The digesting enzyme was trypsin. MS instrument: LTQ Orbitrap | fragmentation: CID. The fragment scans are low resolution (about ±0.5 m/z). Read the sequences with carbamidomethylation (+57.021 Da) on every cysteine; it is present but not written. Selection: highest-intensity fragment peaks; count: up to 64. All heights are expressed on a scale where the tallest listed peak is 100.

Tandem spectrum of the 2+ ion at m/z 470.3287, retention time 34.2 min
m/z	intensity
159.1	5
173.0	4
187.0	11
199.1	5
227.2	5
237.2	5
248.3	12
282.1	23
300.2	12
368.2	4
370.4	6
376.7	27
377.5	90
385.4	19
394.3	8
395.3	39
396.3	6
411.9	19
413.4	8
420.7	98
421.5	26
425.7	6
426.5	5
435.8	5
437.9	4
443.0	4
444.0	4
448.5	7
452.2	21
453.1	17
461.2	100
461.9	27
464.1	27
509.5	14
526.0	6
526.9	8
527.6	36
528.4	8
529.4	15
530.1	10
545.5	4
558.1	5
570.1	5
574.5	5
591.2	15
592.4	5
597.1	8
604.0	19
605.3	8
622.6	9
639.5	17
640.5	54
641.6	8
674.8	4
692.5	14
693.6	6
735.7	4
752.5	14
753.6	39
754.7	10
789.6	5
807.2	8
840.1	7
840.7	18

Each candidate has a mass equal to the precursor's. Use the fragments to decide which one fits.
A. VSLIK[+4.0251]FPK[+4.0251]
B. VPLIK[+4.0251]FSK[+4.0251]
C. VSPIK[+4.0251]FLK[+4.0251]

VSLIK[+4.0251]FPK[+4.0251], listed as A. A count of matched b and y ions gives 14 for A, 5 for B and 8 for C.

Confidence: 0.99
Marked peaks:
a(2) 159.1
b(2) 187.0
y(2) 248.3
b(3) 300.2
y(6)++ 377.5
a(4) 385.4
y(3) 395.3
y(3) isotope 396.3
b(4) 413.4
y(7)++ 420.7
parent-H2O++ 461.2
y(4) 527.6
b(5) 545.5
y(5) 640.5
y(5) isotope 641.6
b(6) 692.5
b(6) isotope 693.6
y(6)-H2O 735.7
y(6) 753.6
y(6) isotope 754.7
b(7) 789.6
y(7) 840.7